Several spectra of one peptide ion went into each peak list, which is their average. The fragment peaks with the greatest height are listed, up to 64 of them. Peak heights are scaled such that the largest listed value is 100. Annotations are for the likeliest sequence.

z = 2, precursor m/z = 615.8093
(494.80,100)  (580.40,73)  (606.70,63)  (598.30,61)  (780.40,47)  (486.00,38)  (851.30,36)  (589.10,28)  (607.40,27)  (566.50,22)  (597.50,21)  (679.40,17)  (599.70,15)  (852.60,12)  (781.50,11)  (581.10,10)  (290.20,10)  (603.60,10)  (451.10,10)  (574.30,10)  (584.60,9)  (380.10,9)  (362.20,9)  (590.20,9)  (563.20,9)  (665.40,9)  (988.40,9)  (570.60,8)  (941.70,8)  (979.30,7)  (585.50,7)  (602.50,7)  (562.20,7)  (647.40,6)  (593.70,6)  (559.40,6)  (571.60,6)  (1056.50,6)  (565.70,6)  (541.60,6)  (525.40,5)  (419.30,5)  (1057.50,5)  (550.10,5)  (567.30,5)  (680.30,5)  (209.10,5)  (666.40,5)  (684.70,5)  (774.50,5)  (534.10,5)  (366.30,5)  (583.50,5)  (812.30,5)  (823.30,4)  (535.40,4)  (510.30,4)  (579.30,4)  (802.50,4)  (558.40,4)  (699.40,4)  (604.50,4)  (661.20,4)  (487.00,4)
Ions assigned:
| m/z | ion |
|---|---|
| 290.20 | y2 +DR |
| 419.30 | y3 +E |
| 566.50 | y4 +F |
| 679.40 | y5 +L |
| 780.40 | y6 +T |
| 851.30 | y7 +A |
| 988.40 | y8 +H |
| 494.80 | y8 2+ |
| 559.40 | y9 2+ +E |
| 380.10 | b3 +LEH |
| 451.10 | b4 +A |
| 665.40 | b6 +TL |
| 812.30 | b7 +F |
| 941.70 | b8 +E |
| 1056.50 | b9 +D |
| 661.20 | y5-H2O |
| 486.00 | y8-H2O 2+ |
| 362.20 | b3-H2O |
| 647.40 | b6-H2O |
| 606.70 | p-H2O 2+ |
| 666.40 | b6 iso1 |
| 680.30 | y5 iso1 |
| 781.50 | y6 iso1 |
What it could be:
- LEHATLFEDR - 0.99
Mods: none; Calculated mass: 1229.6041 Da; Intensity explained: 50%; Order not fixed by the main ion series: none

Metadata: The biological source of the sample is Schizosaccharomyces pombe. Fragment ions were generated by CID. Fragment masses are of low resolution, good to about 0.5 m/z.